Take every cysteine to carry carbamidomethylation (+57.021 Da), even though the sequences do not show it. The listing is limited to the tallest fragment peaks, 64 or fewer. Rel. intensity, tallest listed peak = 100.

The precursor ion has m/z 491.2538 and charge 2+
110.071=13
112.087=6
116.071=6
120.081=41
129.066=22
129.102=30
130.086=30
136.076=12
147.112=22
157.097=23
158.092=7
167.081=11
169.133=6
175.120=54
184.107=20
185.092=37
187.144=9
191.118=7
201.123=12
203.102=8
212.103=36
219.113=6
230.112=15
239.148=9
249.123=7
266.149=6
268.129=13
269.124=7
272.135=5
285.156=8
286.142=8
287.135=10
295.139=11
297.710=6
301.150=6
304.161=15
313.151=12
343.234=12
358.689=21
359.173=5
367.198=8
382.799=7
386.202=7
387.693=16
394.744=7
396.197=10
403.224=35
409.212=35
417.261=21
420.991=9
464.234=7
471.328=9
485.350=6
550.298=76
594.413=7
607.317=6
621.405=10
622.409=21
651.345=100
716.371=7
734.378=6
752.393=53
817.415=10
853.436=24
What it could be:
1. GATTTFVER (very strong, 99%)
Calculated monoisotopic mass: 980.4927 Da
Error: +0.3 ppm
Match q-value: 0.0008
Observed mass: 980.493 Da
Stretches of unproven order: G1-A2, F6-V7
Identified fragments:
112.087,immonium R-17
120.081,immonium F
129.066,b2
158.092,y1-17
175.120,y1
185.092,internal TT-18
203.102,internal TT
212.103,b3-18
230.112,b3
249.123,internal TF
287.135,y2-17
304.161,y2
313.151,b4-18
386.202,y3-17
550.298,y4
651.345,y5
734.378,y6-18
752.393,y6
853.436,y7

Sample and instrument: The peptides result from digestion with trypsin. Data were collected with HCD fragmentation on Q Exactive.